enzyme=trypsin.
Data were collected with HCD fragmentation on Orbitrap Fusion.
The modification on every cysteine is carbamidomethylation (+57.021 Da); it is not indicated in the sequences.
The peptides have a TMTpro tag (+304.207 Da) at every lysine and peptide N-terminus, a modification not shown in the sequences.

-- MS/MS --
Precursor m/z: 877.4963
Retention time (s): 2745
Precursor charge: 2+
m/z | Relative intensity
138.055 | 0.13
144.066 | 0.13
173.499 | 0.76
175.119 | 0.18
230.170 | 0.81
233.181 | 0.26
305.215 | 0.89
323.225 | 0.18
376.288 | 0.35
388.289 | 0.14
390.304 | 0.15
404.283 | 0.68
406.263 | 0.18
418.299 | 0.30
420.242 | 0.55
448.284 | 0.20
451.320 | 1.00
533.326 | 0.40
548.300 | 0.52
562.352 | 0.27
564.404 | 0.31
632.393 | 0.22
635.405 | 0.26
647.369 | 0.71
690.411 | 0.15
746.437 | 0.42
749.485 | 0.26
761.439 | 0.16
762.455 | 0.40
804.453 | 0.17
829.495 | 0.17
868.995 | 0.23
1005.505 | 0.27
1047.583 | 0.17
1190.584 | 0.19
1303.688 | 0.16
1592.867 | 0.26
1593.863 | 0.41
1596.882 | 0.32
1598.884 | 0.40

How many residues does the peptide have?
Residue count: 10.

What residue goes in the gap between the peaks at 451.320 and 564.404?
The spacing comes out at 113.084. That corresponds to leucine or isoleucine (L/I), residue mass 113.084.

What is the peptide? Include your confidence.
VEVEEDGQLK (0.99)

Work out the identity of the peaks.
451.32 (y1), 564.40 (y2), 749.49 (y4), 404.28 (b1), 533.33 (b2), 632.39 (b3), 761.44 (b4), 1005.51 (b6), 1190.58 (b8), 376.29 (a1), 305.22 (tag ion)

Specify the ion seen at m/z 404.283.
m/z 404.283 is identified as b1, representing the first residue (V), charge 1+.

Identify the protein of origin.
DnaJ homolog subfamily B member 6 (Dnajb6, Q6AYU3), residues 217 to 226 (shared; other genes: 3).

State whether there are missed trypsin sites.
No site was missed.